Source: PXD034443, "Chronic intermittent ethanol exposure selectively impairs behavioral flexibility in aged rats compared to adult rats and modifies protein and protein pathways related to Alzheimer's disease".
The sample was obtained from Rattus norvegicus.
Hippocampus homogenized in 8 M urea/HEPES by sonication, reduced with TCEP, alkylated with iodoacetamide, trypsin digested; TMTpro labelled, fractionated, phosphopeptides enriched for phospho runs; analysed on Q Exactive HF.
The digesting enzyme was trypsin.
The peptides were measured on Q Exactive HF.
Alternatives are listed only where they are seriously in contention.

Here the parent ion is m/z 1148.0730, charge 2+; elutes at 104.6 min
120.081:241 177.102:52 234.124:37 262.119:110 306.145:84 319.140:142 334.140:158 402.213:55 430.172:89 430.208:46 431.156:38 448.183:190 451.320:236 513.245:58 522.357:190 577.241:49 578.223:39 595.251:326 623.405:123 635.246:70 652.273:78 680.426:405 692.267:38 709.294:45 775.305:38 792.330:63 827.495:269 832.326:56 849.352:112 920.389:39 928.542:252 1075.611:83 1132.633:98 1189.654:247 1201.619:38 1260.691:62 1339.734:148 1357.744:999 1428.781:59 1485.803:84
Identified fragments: y1 +K[TMTpro] = 451.32; y2 +A = 522.36; y3 +T = 623.41; y4 +G = 680.43; y5 +F = 827.50; y6 +T = 928.54; y7 +F = 1075.61; y8 +G = 1132.63; y9 +G = 1189.65; y10 +A = 1260.69; y11 +P = 1357.74; y12 +A = 1428.78; y13 +G = 1485.80; b3 +[Acetyl]-SGF = 334.14; b4 +N = 448.18; b5 +F = 595.25; b6 +G = 652.27; b7 +G = 709.29; y11-H2O = 1339.73; b4-H2O = 430.17; b4-NH3 = 431.16; b5-H2O = 577.24; b5-NH3 = 578.22; b6-NH3 = 635.25; b7-NH3 = 692.27; b8-H2O = 792.33; b9-H2O = 849.35; b10-H2O = 920.39; a3 = 306.15; FN-CO internal = 234.12; FN internal = 262.12; GFN internal = 319.14; PAGGF internal = 430.21; imm. F = 120.08
Match: [Acetyl]-SGFNFGGTGAPAGGFTFGTAK[TMTpro]
Certainty: 99%
Modified residues: acetylation on the N-terminus and a TMTpro tag on K21
Monoisotopic mass: 2294.1292 Da
Intensity explained: 95%
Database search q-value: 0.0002
From protein: Nuclear pore glycoprotein p62 (Nup62, P17955)
Protein positions: 2-22
Species: Rattus norvegicus
Residues the ladder does not order: S1-F3